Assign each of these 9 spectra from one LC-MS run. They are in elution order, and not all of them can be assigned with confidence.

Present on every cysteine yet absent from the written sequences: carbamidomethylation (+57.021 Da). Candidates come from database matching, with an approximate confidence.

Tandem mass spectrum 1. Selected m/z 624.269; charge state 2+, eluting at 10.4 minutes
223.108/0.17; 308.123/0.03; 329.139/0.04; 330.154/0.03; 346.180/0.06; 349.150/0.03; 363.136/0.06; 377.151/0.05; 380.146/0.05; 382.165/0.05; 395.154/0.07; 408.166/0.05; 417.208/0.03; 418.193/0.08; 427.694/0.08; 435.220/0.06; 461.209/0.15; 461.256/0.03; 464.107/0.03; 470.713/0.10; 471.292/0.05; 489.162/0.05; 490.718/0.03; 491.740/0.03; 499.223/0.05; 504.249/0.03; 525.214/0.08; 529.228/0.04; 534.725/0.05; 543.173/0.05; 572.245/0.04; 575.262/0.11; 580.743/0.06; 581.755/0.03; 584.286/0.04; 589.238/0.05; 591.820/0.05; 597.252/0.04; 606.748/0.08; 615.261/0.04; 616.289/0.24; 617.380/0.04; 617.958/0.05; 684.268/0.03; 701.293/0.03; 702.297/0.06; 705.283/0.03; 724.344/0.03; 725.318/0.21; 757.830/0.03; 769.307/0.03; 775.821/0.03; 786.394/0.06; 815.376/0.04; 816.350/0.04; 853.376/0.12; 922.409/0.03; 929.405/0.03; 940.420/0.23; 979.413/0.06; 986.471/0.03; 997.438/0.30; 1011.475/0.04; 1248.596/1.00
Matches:
1) SYGSQTYDNGR [almost certain, 99%]
Explained intensity: 38%
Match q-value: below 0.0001
Protein's organism: Flavobacterium johnsoniae
Observed mass: 1246.523 Da
Annotation:
223.108/0.17 "a2"; 308.123/0.03 "b3"; 329.139/0.04 "unknown"; 330.154/0.03 "unknown"; 346.180/0.06 "y3"; 349.150/0.03 "unknown"; 363.136/0.06 "unknown"; 377.151/0.05 "b4-H2O"; 380.146/0.05 "int TYD"; 382.165/0.05 "unknown"; 395.154/0.07 "b4"; 408.166/0.05 "unknown"; 417.208/0.03 "unknown"; 418.193/0.08 "y7-H2O^2"; 427.694/0.08 "unknown"; 435.220/0.06 "unknown"; 461.209/0.15 "y4"; 461.256/0.03 "unknown"; 464.107/0.03 "unknown"; 470.713/0.10 "y8^2"; 471.292/0.05 "unknown"; 489.162/0.05 "unknown"; 490.718/0.03 "unknown"; 491.740/0.03 "unknown"; 499.223/0.05 "y9^2"; 504.249/0.03 "unknown"; 525.214/0.08 "unknown"; 529.228/0.04 "unknown"; 534.725/0.05 "unknown"; 543.173/0.05 "unknown"; 572.245/0.04 "y10-NH3^2"; 575.262/0.11 "unknown"; 580.743/0.06 "y10^2"; 581.755/0.03 "unknown"; 584.286/0.04 "unknown"; 589.238/0.05 "unknown"; 591.820/0.05 "unknown"; 597.252/0.04 "unknown"; 606.748/0.08 "unknown"; 615.261/0.04 "parent-H2O^2"; 616.289/0.24 "unknown"; 617.380/0.04 "unknown"; 617.958/0.05 "unknown"; 684.268/0.03 "unknown"; 701.293/0.03 "unknown"; 702.297/0.06 "unknown"; 705.283/0.03 "unknown"; 724.344/0.03 "unknown"; 725.318/0.21 "y6"; 757.830/0.03 "unknown"; 769.307/0.03 "b7-H2O"; 775.821/0.03 "unknown"; 786.394/0.06 "unknown"; 815.376/0.04 "unknown"; 816.350/0.04 "unknown"; 853.376/0.12 "y7"; 922.409/0.03 "y8-H2O"; 929.405/0.03 "unknown"; 940.420/0.23 "y8"; 979.413/0.06 "y9-H2O"; 986.471/0.03 "unknown"; 997.438/0.30 "y9"; 1011.475/0.04 "unknown"; 1248.596/1.00 "unknown"

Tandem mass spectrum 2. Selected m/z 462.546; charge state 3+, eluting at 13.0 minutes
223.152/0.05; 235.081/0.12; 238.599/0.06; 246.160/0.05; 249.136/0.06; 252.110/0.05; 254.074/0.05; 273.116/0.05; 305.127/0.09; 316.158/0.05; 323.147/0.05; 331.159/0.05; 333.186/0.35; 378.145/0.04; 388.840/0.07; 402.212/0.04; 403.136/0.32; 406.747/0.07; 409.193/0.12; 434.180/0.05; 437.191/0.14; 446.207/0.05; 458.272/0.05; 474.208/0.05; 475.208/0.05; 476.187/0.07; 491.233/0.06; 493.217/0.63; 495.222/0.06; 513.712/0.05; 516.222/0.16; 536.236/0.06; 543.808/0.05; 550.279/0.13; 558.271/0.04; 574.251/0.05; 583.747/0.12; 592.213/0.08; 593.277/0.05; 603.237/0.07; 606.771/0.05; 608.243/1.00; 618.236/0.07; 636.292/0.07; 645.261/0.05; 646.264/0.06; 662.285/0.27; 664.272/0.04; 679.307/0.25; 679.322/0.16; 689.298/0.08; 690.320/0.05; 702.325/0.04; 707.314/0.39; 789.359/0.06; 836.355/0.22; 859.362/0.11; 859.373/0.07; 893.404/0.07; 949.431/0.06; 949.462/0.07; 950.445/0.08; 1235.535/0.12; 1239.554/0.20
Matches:
1) NANHIEVDCSAR [almost certain, 99%]
Explained intensity: 55%
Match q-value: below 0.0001
Observed mass: 1384.616 Da
Annotation:
223.152/0.05 "unknown"; 235.081/0.12 "unknown"; 238.599/0.06 "y4-NH3^2"; 246.160/0.05 "y2"; 249.136/0.06 "unknown"; 252.110/0.05 "int NH"; 254.074/0.05 "unknown"; 273.116/0.05 "unknown"; 305.127/0.09 "unknown"; 316.158/0.05 "y3-NH3"; 323.147/0.05 "int ANH"; 331.159/0.05 "b6-H2O^2"; 333.186/0.35 "y3"; 378.145/0.04 "unknown"; 388.840/0.07 "unknown"; 402.212/0.04 "unknown"; 403.136/0.32 "unknown"; 406.747/0.07 "unknown"; 409.193/0.12 "a4"; 434.180/0.05 "unknown"; 437.191/0.14 "b4"; 446.207/0.05 "unknown"; 458.272/0.05 "unknown"; 474.208/0.05 "unknown"; 475.208/0.05 "y4-H2O"; 476.187/0.07 "y4-NH3"; 491.233/0.06 "unknown"; 493.217/0.63 "y4"; 495.222/0.06 "unknown"; 513.712/0.05 "unknown"; 516.222/0.16 "unknown"; 536.236/0.06 "unknown"; 543.808/0.05 "unknown"; 550.279/0.13 "b5"; 558.271/0.04 "unknown"; 574.251/0.05 "unknown"; 583.747/0.12 "unknown"; 592.213/0.08 "unknown"; 593.277/0.05 "unknown"; 603.237/0.07 "unknown"; 606.771/0.05 "unknown"; 608.243/1.00 "y5"; 618.236/0.07 "unknown"; 636.292/0.07 "y11^2"; 645.261/0.05 "unknown"; 646.264/0.06 "unknown"; 662.285/0.27 "b6-NH3"; 664.272/0.04 "unknown"; 679.307/0.25 "unknown"; 679.322/0.16 "b6"; 689.298/0.08 "y6-H2O"; 690.320/0.05 "unknown"; 702.325/0.04 "unknown"; 707.314/0.39 "y6"; 789.359/0.06 "unknown"; 836.355/0.22 "y7"; 859.362/0.11 "unknown"; 859.373/0.07 "unknown"; 893.404/0.07 "b8"; 949.431/0.06 "y8"; 949.462/0.07 "unknown"; 950.445/0.08 "unknown"; 1235.535/0.12 "unknown"; 1239.554/0.20 "unknown"

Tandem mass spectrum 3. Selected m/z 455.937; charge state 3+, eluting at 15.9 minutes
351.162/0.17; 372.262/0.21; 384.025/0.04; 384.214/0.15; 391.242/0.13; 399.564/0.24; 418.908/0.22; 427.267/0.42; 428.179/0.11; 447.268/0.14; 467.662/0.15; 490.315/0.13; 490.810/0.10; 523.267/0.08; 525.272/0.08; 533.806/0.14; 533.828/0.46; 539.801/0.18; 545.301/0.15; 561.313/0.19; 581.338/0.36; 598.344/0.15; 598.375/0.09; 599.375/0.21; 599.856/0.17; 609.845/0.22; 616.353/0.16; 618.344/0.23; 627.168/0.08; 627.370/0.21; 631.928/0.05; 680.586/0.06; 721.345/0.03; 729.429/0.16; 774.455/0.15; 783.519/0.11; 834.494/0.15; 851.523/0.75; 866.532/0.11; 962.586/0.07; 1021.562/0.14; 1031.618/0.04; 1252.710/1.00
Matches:
1) LGESKPRPLNVR [almost certain, 99%]
Explained intensity: 42%
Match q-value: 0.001
Protein's organism: Flavobacterium johnsoniae
Observed mass: 1364.789 Da
Annotation:
351.162/0.17 "unknown"; 372.262/0.21 "unknown"; 384.025/0.04 "unknown"; 384.214/0.15 "unknown"; 391.242/0.13 "unknown"; 399.564/0.24 "unknown"; 418.908/0.22 "unknown"; 427.267/0.42 "unknown"; 428.179/0.11 "unknown"; 447.268/0.14 "unknown"; 467.662/0.15 "unknown"; 490.315/0.13 "y8^2"; 490.810/0.10 "unknown"; 523.267/0.08 "unknown"; 525.272/0.08 "unknown"; 533.806/0.14 "unknown"; 533.828/0.46 "y9^2"; 539.801/0.18 "unknown"; 545.301/0.15 "unknown"; 561.313/0.19 "unknown"; 581.338/0.36 "y5-NH3"; 598.344/0.15 "y10^2"; 598.375/0.09 "y5"; 599.375/0.21 "unknown"; 599.856/0.17 "unknown"; 609.845/0.22 "unknown"; 616.353/0.16 "unknown"; 618.344/0.23 "y11-NH3^2"; 627.168/0.08 "unknown"; 627.370/0.21 "unknown"; 631.928/0.05 "unknown"; 680.586/0.06 "unknown"; 721.345/0.03 "unknown"; 729.429/0.16 "unknown"; 774.455/0.15 "unknown"; 783.519/0.11 "unknown"; 834.494/0.15 "y7-NH3"; 851.523/0.75 "y7"; 866.532/0.11 "unknown"; 962.586/0.07 "y8-NH3"; 1021.562/0.14 "unknown"; 1031.618/0.04 "unknown"; 1252.710/1.00 "y11"

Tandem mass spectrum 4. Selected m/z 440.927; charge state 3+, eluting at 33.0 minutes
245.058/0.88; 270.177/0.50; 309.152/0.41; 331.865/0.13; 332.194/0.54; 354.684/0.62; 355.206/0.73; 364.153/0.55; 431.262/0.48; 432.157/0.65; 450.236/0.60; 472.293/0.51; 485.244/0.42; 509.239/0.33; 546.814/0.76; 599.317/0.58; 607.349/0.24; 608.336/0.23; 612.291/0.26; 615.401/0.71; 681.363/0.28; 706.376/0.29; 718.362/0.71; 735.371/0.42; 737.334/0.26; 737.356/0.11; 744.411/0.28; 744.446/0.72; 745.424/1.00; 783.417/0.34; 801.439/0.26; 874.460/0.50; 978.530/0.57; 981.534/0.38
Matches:
1) TKLSFELAQKR [highly likely, 90%]
Explained intensity: 16%
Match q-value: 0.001
Protein's organism: Flavobacterium johnsoniae
Observed mass: 1319.759 Da
Annotation:
245.058/0.88 "unknown"; 270.177/0.50 "unknown"; 309.152/0.41 "unknown"; 331.865/0.13 "unknown"; 332.194/0.54 "unknown"; 354.684/0.62 "unknown"; 355.206/0.73 "unknown"; 364.153/0.55 "unknown"; 431.262/0.48 "unknown"; 432.157/0.65 "unknown"; 450.236/0.60 "unknown"; 472.293/0.51 "unknown"; 485.244/0.42 "unknown"; 509.239/0.33 "unknown"; 546.814/0.76 "unknown"; 599.317/0.58 "unknown"; 607.349/0.24 "unknown"; 608.336/0.23 "unknown"; 612.291/0.26 "unknown"; 615.401/0.71 "y5"; 681.363/0.28 "unknown"; 706.376/0.29 "b6"; 718.362/0.71 "unknown"; 735.371/0.42 "unknown"; 737.334/0.26 "unknown"; 737.356/0.11 "unknown"; 744.411/0.28 "unknown"; 744.446/0.72 "y6"; 745.424/1.00 "unknown"; 783.417/0.34 "unknown"; 801.439/0.26 "b7-H2O"; 874.460/0.50 "unknown"; 978.530/0.57 "y8"; 981.534/0.38 "unknown"

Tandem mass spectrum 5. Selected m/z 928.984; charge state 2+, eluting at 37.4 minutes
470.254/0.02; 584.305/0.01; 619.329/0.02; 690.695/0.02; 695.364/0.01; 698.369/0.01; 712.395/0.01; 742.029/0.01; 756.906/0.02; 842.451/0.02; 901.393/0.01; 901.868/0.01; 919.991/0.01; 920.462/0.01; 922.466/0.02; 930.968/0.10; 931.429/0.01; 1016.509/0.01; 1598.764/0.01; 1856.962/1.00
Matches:
1) INELNKESSPNEELIK [highly likely, 90%]
Explained intensity: 8%
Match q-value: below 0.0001
Protein's organism: Flavobacterium johnsoniae
Observed mass: 1855.953 Da
Annotation:
470.254/0.02 "b4"; 584.305/0.01 "b5"; 619.329/0.02 "unknown"; 690.695/0.02 "unknown"; 695.364/0.01 "b6-NH3"; 698.369/0.01 "unknown"; 712.395/0.01 "b6"; 742.029/0.01 "unknown"; 756.906/0.02 "unknown"; 842.451/0.02 "y7"; 901.393/0.01 "unknown"; 901.868/0.01 "unknown"; 919.991/0.01 "unknown"; 920.462/0.01 "parent-NH3^2"; 922.466/0.02 "unknown"; 930.968/0.10 "unknown"; 931.429/0.01 "unknown"; 1016.509/0.01 "y9"; 1598.764/0.01 "unknown"; 1856.962/1.00 "unknown"

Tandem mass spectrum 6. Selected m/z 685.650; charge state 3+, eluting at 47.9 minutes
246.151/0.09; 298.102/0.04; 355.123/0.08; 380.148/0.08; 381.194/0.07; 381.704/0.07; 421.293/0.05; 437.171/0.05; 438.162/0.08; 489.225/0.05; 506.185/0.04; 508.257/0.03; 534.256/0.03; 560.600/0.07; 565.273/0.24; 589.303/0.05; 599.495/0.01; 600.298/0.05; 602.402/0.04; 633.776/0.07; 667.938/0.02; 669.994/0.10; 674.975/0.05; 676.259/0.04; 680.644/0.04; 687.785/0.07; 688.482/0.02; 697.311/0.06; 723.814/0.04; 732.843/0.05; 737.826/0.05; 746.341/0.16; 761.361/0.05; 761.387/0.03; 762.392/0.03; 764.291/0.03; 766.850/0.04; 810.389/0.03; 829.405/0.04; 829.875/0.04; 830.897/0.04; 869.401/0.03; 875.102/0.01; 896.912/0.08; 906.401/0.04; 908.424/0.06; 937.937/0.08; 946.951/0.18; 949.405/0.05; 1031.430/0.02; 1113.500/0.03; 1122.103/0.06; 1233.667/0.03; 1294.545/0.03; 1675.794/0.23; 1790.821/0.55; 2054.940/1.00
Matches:
1) YTDGPNDFNRNPVGFDAR [highly likely, 90%]
Explained intensity: 54%
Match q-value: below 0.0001
Observed mass: 2053.928 Da
Annotation:
246.151/0.09 "unknown"; 298.102/0.04 "unknown"; 355.123/0.08 "unknown"; 380.148/0.08 "b3"; 381.194/0.07 "y7^2"; 381.704/0.07 "unknown"; 421.293/0.05 "unknown"; 437.171/0.05 "b4"; 438.162/0.08 "unknown"; 489.225/0.05 "unknown"; 506.185/0.04 "unknown"; 508.257/0.03 "y4"; 534.256/0.03 "unknown"; 560.600/0.07 "unknown"; 565.273/0.24 "y5"; 589.303/0.05 "unknown"; 599.495/0.01 "unknown"; 600.298/0.05 "unknown"; 602.402/0.04 "unknown"; 633.776/0.07 "unknown"; 667.938/0.02 "unknown"; 669.994/0.10 "unknown"; 674.975/0.05 "unknown"; 676.259/0.04 "unknown"; 680.644/0.04 "unknown"; 687.785/0.07 "b12-NH3^2"; 688.482/0.02 "unknown"; 697.311/0.06 "unknown"; 723.814/0.04 "unknown"; 732.843/0.05 "unknown"; 737.826/0.05 "unknown"; 746.341/0.16 "unknown"; 761.361/0.05 "y13^2"; 761.387/0.03 "y7"; 762.392/0.03 "unknown"; 764.291/0.03 "unknown"; 766.850/0.04 "unknown"; 810.389/0.03 "unknown"; 829.405/0.04 "y15-H2O^2"; 829.875/0.04 "y15-NH3^2"; 830.897/0.04 "unknown"; 869.401/0.03 "unknown"; 875.102/0.01 "unknown"; 896.912/0.08 "unknown"; 906.401/0.04 "unknown"; 908.424/0.06 "unknown"; 937.937/0.08 "y17-NH3^2"; 946.951/0.18 "unknown"; 949.405/0.05 "unknown"; 1031.430/0.02 "unknown"; 1113.500/0.03 "unknown"; 1122.103/0.06 "unknown"; 1233.667/0.03 "unknown"; 1294.545/0.03 "b11"; 1675.794/0.23 "y15"; 1790.821/0.55 "y16"; 2054.940/1.00 "parent"

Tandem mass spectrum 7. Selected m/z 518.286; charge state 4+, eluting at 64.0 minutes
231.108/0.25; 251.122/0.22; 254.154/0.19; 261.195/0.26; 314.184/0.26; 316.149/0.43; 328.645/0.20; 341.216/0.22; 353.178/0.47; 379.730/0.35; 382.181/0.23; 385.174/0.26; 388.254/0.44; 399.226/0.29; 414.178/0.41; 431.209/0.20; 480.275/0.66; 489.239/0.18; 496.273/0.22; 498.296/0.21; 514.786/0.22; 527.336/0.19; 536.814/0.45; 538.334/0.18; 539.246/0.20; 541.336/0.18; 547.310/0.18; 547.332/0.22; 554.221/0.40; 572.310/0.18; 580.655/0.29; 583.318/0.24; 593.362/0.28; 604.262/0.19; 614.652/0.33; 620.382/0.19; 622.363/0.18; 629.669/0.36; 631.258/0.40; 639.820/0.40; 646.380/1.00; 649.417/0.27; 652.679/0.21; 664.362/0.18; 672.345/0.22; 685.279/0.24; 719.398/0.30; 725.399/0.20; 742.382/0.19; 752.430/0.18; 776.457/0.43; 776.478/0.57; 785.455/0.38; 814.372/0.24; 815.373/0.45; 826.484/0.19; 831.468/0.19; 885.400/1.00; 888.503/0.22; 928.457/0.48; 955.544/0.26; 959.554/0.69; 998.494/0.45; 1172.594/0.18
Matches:
1) AIFHETDALIANKVDTALK [highly likely, 90%]
Explained intensity: 33%
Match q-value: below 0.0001
Protein's organism: Flavobacterium johnsoniae
Observed mass: 2069.115 Da
Annotation:
231.108/0.25 "unknown"; 251.122/0.22 "unknown"; 254.154/0.19 "unknown"; 261.195/0.26 "unknown"; 314.184/0.26 "b3-H2O"; 316.149/0.43 "int VDT"; 328.645/0.20 "unknown"; 341.216/0.22 "unknown"; 353.178/0.47 "unknown"; 379.730/0.35 "unknown"; 382.181/0.23 "unknown"; 385.174/0.26 "unknown"; 388.254/0.44 "unknown"; 399.226/0.29 "unknown"; 414.178/0.41 "int FHE"; 431.209/0.20 "unknown"; 480.275/0.66 "y9^2"; 489.239/0.18 "unknown"; 496.273/0.22 "unknown"; 498.296/0.21 "unknown"; 514.786/0.22 "unknown"; 527.336/0.19 "unknown"; 536.814/0.45 "y10^2"; 538.334/0.18 "unknown"; 539.246/0.20 "unknown"; 541.336/0.18 "unknown"; 547.310/0.18 "y5"; 547.332/0.22 "unknown"; 554.221/0.40 "unknown"; 572.310/0.18 "unknown"; 580.655/0.29 "unknown"; 583.318/0.24 "unknown"; 593.362/0.28 "y11^2"; 604.262/0.19 "unknown"; 614.652/0.33 "unknown"; 620.382/0.19 "unknown"; 622.363/0.18 "unknown"; 629.669/0.36 "unknown"; 631.258/0.40 "unknown"; 639.820/0.40 "b12-H2O^2"; 646.380/1.00 "y6"; 649.417/0.27 "unknown"; 652.679/0.21 "unknown"; 664.362/0.18 "unknown"; 672.345/0.22 "unknown"; 685.279/0.24 "unknown"; 719.398/0.30 "unknown"; 725.399/0.20 "unknown"; 742.382/0.19 "unknown"; 752.430/0.18 "unknown"; 776.457/0.43 "unknown"; 776.478/0.57 "unknown"; 785.455/0.38 "unknown"; 814.372/0.24 "b7"; 815.373/0.45 "unknown"; 826.484/0.19 "unknown"; 831.468/0.19 "unknown"; 885.400/1.00 "b8"; 888.503/0.22 "y8"; 928.457/0.48 "unknown"; 955.544/0.26 "unknown"; 959.554/0.69 "y9"; 998.494/0.45 "b9"; 1172.594/0.18 "unknown"

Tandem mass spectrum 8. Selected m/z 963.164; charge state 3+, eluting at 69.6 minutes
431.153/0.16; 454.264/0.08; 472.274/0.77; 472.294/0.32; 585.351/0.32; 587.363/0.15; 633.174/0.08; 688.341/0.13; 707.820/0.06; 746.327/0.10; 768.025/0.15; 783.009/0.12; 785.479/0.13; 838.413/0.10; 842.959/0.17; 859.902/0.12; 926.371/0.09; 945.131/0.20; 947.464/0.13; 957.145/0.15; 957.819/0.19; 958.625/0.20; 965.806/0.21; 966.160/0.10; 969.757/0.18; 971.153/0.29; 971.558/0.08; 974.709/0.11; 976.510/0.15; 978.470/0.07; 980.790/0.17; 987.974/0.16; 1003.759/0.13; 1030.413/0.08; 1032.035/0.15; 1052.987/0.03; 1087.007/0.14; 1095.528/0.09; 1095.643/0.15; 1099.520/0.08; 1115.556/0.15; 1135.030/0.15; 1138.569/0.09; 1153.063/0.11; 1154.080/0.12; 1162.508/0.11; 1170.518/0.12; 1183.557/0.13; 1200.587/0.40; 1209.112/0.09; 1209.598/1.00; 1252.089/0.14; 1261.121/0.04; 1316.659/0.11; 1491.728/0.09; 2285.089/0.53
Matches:
1) RVTEVYNNNNGIDNNSLGQSIIPDLK [about even, 60%]
2) anything else [about even, 40%]
Observed mass: 2886.470 Da
Annotation:
431.153/0.16 "int DNNS"; 454.264/0.08 "y4-H2O"; 472.274/0.77 "y4"; 472.294/0.32 "unknown"; 585.351/0.32 "y5"; 587.363/0.15 "unknown"; 633.174/0.08 "unknown"; 688.341/0.13 "unknown"; 707.820/0.06 "unknown"; 746.327/0.10 "unknown"; 768.025/0.15 "unknown"; 783.009/0.12 "unknown"; 785.479/0.13 "y7"; 838.413/0.10 "unknown"; 842.959/0.17 "unknown"; 859.902/0.12 "unknown"; 926.371/0.09 "unknown"; 945.131/0.20 "unknown"; 947.464/0.13 "unknown"; 957.145/0.15 "parent-H2O^3"; 957.819/0.19 "unknown"; 958.625/0.20 "unknown"; 965.806/0.21 "unknown"; 966.160/0.10 "unknown"; 969.757/0.18 "unknown"; 971.153/0.29 "unknown"; 971.558/0.08 "unknown"; 974.709/0.11 "unknown"; 976.510/0.15 "unknown"; 978.470/0.07 "unknown"; 980.790/0.17 "unknown"; 987.974/0.16 "b18^2"; 1003.759/0.13 "unknown"; 1030.413/0.08 "unknown"; 1032.035/0.15 "unknown"; 1052.987/0.03 "unknown"; 1087.007/0.14 "b20-NH3^2"; 1095.528/0.09 "b20^2"; 1095.643/0.15 "unknown"; 1099.520/0.08 "unknown"; 1115.556/0.15 "unknown"; 1135.030/0.15 "unknown"; 1138.569/0.09 "unknown"; 1153.063/0.11 "unknown"; 1154.080/0.12 "unknown"; 1162.508/0.11 "unknown"; 1170.518/0.12 "unknown"; 1183.557/0.13 "unknown"; 1200.587/0.40 "unknown"; 1209.112/0.09 "unknown"; 1209.598/1.00 "unknown"; 1252.089/0.14 "unknown"; 1261.121/0.04 "unknown"; 1316.659/0.11 "y24^2"; 1491.728/0.09 "unknown"; 2285.089/0.53 "b21-H2O"

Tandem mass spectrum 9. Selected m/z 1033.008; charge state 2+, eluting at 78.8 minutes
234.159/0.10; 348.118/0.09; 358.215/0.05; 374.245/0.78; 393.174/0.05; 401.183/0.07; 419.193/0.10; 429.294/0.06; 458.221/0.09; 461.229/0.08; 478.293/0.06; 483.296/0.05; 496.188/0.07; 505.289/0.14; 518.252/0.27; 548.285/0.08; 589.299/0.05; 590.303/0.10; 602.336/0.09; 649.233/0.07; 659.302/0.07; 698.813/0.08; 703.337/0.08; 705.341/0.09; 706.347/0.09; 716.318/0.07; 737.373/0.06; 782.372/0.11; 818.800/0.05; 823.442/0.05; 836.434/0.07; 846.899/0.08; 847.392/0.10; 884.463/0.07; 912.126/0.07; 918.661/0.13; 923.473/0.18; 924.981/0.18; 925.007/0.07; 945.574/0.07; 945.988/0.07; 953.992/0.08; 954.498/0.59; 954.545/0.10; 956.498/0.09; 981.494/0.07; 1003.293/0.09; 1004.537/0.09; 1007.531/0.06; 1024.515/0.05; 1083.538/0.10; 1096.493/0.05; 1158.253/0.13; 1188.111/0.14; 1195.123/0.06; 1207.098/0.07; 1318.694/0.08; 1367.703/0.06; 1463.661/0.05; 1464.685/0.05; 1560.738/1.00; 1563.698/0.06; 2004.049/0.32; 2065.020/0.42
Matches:
1) LFLMPYASYYLNAGEGQK [almost certain, 99%]
Explained intensity: 41%
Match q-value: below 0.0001
Protein's organism: Flavobacterium johnsoniae
Observed mass: 2064.001 Da
Annotation:
234.159/0.10 "unknown"; 348.118/0.09 "unknown"; 358.215/0.05 "unknown"; 374.245/0.78 "b3"; 393.174/0.05 "unknown"; 401.183/0.07 "unknown"; 419.193/0.10 "int PYAS"; 429.294/0.06 "unknown"; 458.221/0.09 "unknown"; 461.229/0.08 "y4"; 478.293/0.06 "unknown"; 483.296/0.05 "unknown"; 496.188/0.07 "unknown"; 505.289/0.14 "b4"; 518.252/0.27 "y5"; 548.285/0.08 "unknown"; 589.299/0.05 "y6"; 590.303/0.10 "unknown"; 602.336/0.09 "b5"; 649.233/0.07 "unknown"; 659.302/0.07 "unknown"; 698.813/0.08 "unknown"; 703.337/0.08 "y7"; 705.341/0.09 "unknown"; 706.347/0.09 "unknown"; 716.318/0.07 "unknown"; 737.373/0.06 "unknown"; 782.372/0.11 "unknown"; 818.800/0.05 "unknown"; 823.442/0.05 "unknown"; 836.434/0.07 "b7"; 846.899/0.08 "unknown"; 847.392/0.10 "unknown"; 884.463/0.07 "unknown"; 912.126/0.07 "unknown"; 918.661/0.13 "unknown"; 923.473/0.18 "b8"; 924.981/0.18 "unknown"; 925.007/0.07 "unknown"; 945.574/0.07 "unknown"; 945.988/0.07 "unknown"; 953.992/0.08 "unknown"; 954.498/0.59 "unknown"; 954.545/0.10 "unknown"; 956.498/0.09 "unknown"; 981.494/0.07 "unknown"; 1003.293/0.09 "unknown"; 1004.537/0.09 "unknown"; 1007.531/0.06 "unknown"; 1024.515/0.05 "parent-NH3^2"; 1083.538/0.10 "unknown"; 1096.493/0.05 "unknown"; 1158.253/0.13 "unknown"; 1188.111/0.14 "unknown"; 1195.123/0.06 "unknown"; 1207.098/0.07 "unknown"; 1318.694/0.08 "unknown"; 1367.703/0.06 "unknown"; 1463.661/0.05 "y13"; 1464.685/0.05 "unknown"; 1560.738/1.00 "y14"; 1563.698/0.06 "unknown"; 2004.049/0.32 "unknown"; 2065.020/0.42 "parent"

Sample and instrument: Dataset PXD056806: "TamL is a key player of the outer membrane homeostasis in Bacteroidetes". The specimen is from Flavobacterium johnsoniae. Sample conditions: medium: CYE medium. Digest: trypsin. Instrument = timsTOF Pro.